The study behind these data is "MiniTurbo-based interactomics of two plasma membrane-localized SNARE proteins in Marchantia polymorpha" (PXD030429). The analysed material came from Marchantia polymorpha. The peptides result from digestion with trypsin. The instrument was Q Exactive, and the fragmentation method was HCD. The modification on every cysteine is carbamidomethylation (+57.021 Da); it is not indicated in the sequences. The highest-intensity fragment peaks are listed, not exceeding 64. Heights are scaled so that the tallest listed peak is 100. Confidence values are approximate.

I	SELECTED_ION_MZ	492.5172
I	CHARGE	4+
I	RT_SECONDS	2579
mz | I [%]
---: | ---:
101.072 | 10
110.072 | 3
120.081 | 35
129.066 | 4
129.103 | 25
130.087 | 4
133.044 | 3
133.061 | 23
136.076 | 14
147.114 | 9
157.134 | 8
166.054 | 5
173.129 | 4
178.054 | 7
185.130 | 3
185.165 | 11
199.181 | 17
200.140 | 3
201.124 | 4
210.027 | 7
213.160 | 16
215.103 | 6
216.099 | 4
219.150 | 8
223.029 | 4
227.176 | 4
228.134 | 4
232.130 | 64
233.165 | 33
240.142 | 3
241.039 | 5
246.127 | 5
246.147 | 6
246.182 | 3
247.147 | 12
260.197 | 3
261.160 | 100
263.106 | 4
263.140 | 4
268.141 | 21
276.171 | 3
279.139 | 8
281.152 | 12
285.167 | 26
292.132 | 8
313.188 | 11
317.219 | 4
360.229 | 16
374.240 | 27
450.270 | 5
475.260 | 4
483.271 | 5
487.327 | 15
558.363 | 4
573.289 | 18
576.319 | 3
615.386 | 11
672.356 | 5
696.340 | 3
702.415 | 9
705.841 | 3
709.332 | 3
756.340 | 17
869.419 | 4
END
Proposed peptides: {"QRPPPKGGFQGDSGALGGIK": "99%"}
Elemental formula: C86H139N27O26; Calculated mass: 1966.0385 Da; Error: +0.6 ppm; Share of listed intensity explained: 30%; Bonds covered: 11 of 19; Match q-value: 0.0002; Observed mass: 1966.040 Da; Order not shown by the fragments: Q1-R2, P5-F9, Q10-D12
Fragment assignments: y1 = 147.114 | y2 = 260.197 | y3 = 317.219 | y4 = 374.240 | y5 = 487.327 | y6 = 558.363 | y7 = 615.386 | y8 = 702.415 | b2 = 285.167 | b4 2+ = 240.142 | b9 2+ = 483.271 | y1-H2O = 129.103 | y1-NH3 = 130.087 | b2-NH3 = 268.141 | b14-H2O 2+ = 696.340 | a1 = 101.072 | internal-SGA = 216.099 | internal-LGG = 228.134 | imm F = 120.081